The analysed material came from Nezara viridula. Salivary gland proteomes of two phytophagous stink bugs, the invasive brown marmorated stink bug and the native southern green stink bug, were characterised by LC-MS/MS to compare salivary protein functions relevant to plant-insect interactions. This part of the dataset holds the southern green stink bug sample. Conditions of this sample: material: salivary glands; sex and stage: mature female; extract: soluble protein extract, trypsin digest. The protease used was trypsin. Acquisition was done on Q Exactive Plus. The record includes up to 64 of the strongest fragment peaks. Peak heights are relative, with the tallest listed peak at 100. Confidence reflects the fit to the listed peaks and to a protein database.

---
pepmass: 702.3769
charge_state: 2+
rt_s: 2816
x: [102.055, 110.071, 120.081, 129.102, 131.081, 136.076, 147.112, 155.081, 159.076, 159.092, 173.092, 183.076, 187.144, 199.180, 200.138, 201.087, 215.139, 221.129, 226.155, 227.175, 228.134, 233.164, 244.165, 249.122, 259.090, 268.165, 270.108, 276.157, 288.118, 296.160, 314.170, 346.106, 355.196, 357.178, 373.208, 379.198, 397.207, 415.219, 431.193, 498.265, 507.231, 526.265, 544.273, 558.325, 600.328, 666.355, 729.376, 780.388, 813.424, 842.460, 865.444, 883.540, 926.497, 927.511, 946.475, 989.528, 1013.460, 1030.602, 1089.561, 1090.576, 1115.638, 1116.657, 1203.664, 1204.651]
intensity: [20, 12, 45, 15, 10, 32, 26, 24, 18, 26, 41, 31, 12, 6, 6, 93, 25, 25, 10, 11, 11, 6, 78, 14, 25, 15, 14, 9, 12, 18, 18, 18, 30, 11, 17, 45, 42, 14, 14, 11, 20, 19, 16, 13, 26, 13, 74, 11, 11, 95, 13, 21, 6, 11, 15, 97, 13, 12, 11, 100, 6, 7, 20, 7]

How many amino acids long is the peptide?
Residues: 12.

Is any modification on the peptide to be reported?
No.

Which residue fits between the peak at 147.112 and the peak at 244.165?
The gap equals 97.053 and corresponds to proline (P), which has a residue mass of 97.053.

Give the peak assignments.
mz,ion
147.112,y1
244.165,y2
373.208,y3
600.328,y5
729.376,y6
842.460,y7
989.528,y8
1090.576,y9
1203.664,y10
201.087,b2
314.170,b3
415.219,b4
129.102,y1-18
226.155,y2-18
355.196,y3-18
183.076,b2-18
296.160,b3-18
397.207,b4-18
544.273,b5-18
102.055,a1
173.092,a2
187.144,int. LT-28
200.138,int. NI-28
215.139,int. LT
221.129,int. TF-28
228.134,int. NI
249.122,int. TF
357.178,int. LEN
120.081,imm F

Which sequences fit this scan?
EALTFLENIEPK
Posterior probability: 0.99
Lower-ranked matches: none close

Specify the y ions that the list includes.
y1, y2, y3, y5, y6, y7, y8, y9 and y10.